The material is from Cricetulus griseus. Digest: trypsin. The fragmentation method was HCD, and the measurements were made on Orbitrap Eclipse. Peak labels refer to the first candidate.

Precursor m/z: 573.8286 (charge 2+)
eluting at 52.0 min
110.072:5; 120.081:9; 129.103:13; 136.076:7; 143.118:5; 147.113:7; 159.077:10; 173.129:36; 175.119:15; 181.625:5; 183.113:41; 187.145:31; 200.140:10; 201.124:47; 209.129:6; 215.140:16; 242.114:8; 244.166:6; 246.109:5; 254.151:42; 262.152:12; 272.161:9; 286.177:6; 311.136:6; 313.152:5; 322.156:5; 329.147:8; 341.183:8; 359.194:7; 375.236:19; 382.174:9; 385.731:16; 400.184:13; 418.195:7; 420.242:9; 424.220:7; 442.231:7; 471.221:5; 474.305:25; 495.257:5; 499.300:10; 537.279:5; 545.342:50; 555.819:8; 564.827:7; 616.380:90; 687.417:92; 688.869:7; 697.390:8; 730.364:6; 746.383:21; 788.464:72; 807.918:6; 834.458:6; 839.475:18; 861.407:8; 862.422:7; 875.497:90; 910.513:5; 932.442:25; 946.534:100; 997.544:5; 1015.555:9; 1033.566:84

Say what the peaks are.
946.534 -> y10, 687.417 -> y7, 875.497 -> y9, 616.380 -> y6, 1033.566 -> y11, 788.464 -> y8, 545.342 -> y5, 201.124 -> b2, 254.151 -> b3-18, 183.113 -> b2-18, 173.129 -> a2, 474.305 -> y4, 375.236 -> y3, 385.731 -> y8-18^2, 175.119 -> y1, 262.152 -> y2, 159.077 -> internal SA, 272.161 -> b3, 1015.555 -> y11-18, 341.183 -> b4-18, 564.827 -> precursor-18^2, 442.231 -> b5-18, 359.194 -> b4, 244.166 -> a3, 246.109 -> internal SAS

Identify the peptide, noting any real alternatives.
ISASTAAAVLSR, probability 99%

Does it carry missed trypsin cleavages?
No missed cleavages.

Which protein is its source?
MAU2 chromatid cohesion factor homolog (H671_1g1165, A0A061IQY6), residues 856 to 867; it is shared, with other genes numbering 2.

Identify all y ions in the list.
y1, y2, y3, y4, y5, y6, y7, y8, y9, y10 and y11.

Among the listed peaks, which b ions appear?
b2, b3 and b4.